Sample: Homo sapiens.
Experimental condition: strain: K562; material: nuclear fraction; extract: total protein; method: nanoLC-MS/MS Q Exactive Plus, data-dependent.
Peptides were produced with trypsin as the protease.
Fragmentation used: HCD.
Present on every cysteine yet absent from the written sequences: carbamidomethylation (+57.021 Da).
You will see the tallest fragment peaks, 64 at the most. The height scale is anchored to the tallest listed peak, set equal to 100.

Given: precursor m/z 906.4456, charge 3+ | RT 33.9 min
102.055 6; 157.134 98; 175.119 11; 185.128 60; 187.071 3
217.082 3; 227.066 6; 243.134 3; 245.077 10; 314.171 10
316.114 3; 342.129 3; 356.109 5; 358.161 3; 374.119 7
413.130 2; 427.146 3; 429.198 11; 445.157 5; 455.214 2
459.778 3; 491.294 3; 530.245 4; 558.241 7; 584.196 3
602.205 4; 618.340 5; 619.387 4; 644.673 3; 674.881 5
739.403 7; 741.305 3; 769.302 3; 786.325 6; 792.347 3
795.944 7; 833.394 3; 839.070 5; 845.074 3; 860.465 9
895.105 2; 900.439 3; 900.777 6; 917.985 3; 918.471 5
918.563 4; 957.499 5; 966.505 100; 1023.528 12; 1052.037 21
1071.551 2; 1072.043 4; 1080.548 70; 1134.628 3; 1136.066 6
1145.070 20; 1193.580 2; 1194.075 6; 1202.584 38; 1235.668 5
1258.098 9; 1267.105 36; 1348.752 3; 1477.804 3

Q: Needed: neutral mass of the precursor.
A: 2716.315 Da, found by subtracting 1.00728 from the m/z and multiplying the difference by 3.

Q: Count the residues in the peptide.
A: Its length is 25 residues.

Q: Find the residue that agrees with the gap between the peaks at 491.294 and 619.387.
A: The gap comes to 128.093. The residue that fits is lysine (K), residue mass 128.095.

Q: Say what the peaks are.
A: 102.055 [imm E]; 157.134 [a2]; 175.119 [y1]; 185.128 [b2]; 187.071 [int. EG]; 217.082 [int. SE]; 227.066 [int. ED-H2O]; 243.134 [int. IE]; 245.077 [int. ED]; 314.171 [b3]; 342.129 [int. PDE]; 356.109 [int. EDE-H2O]; 358.161 [int. IED]; 374.119 [int. EDE]; 429.198 [b4]; 455.214 [int. PDEI]; 459.778 [y8²⁺]; 491.294 [y4]; 530.245 [a5]; 558.241 [b5]; 618.340 [y11²⁺]; 619.387 [y5]; 674.881 [y12²⁺]; 739.403 [y13²⁺]; 769.302 [b8-NH3]; 786.325 [b8]; 795.944 [y14²⁺]; 845.074 [y23³⁺]; 860.465 [y15²⁺]; 900.439 [prec-H2O³⁺]; 900.777 [prec-NH3³⁺]; 917.985 [y16²⁺]; 957.499 [y17-H2O²⁺]; 966.505 [y17²⁺]; 1023.528 [y18²⁺]; 1052.037 [y19²⁺]; 1071.551 [y20-H2O²⁺]; 1072.043 [y20-NH3²⁺]; 1080.548 [y20²⁺]; 1134.628 [y10]; 1136.066 [y21-H2O²⁺]; 1145.070 [y21²⁺]; 1193.580 [y22-H2O²⁺]; 1194.075 [y22-NH3²⁺]; 1202.584 [y22²⁺]; 1235.668 [y11]; 1258.098 [y23-H2O²⁺]; 1267.105 [y23²⁺]; 1348.752 [y12]; 1477.804 [y13]

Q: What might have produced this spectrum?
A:
- AIEDEGGNPDEIEITSEGNKKTSKR (confidence 0.99)